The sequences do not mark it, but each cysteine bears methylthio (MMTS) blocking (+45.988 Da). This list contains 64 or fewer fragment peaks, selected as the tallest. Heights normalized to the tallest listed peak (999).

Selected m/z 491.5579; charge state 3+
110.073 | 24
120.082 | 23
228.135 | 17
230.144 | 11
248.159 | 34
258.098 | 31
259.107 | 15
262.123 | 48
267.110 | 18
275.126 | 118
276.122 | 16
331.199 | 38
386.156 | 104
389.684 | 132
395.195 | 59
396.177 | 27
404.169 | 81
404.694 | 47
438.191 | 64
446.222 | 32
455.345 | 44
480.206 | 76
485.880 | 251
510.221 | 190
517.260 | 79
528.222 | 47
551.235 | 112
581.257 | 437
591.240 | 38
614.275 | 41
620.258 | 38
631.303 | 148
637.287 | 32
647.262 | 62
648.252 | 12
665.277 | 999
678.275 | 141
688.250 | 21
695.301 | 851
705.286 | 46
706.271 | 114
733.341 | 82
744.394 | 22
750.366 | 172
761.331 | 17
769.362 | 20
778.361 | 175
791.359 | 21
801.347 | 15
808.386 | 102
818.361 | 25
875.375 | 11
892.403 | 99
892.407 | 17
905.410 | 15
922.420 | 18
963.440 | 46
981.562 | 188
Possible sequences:
1. HHEFNINADM(ox)TK	0.99
Mods: oxidation on M10 | Elemental formula: C62H93N19O21S | Calculated mass: 1471.6514 Da | Explained intensity: 84% | Bond coverage: 9 of 11 | Protein's organism: Trypanosoma brucei | Order not fixed by the main ion series: T11-K12
Fragment annotation: imm. H = 110.07 | imm. F = 120.08 | internal NI = 228.14 | y2+ = 248.16 | internal FN = 262.12 | internal HE = 267.11 | b2+ = 275.13 | b4++ = 276.12 | y3-CH4SO+ = 331.20 | b3-H2O+ = 386.16 | b6++ = 389.68 | y3+ = 395.20 | b3+ = 404.17 | y7++ = 404.69 | b7-NH3++ = 438.19 | y4-CH4SO+ = 446.22 | precursor-NH3+++ = 485.88 | y4+ = 510.22 | y5-CH4SO+ = 517.26 | internal HEFN = 528.22 | b4+ = 551.24 | y5+ = 581.26 | y6-CH4SO+ = 631.30 | a5+ = 637.29 | b5-H2O+ = 647.26 | b5-NH3+ = 648.25 | b5+ = 665.28 | y6-NH3+ = 678.28 | y6+ = 695.30 | y7-CH4SO+ = 744.39 | a6+ = 750.37 | b6-NH3+ = 761.33 | b6+ = 778.36 | y7-NH3+ = 791.36 | y7+ = 808.39 | b7-NH3+ = 875.38 | b7+ = 892.41 | y8+ = 922.42 | b8+ = 963.44

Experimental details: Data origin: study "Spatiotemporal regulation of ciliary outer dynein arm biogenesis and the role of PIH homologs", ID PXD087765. Sample: Trypanosoma brucei. Sample details: genotype: PIH1D1 RNAi knockdown. The protein sample was treated with trypsin for digestion. For these measurements the instrument was TripleTOF 5600.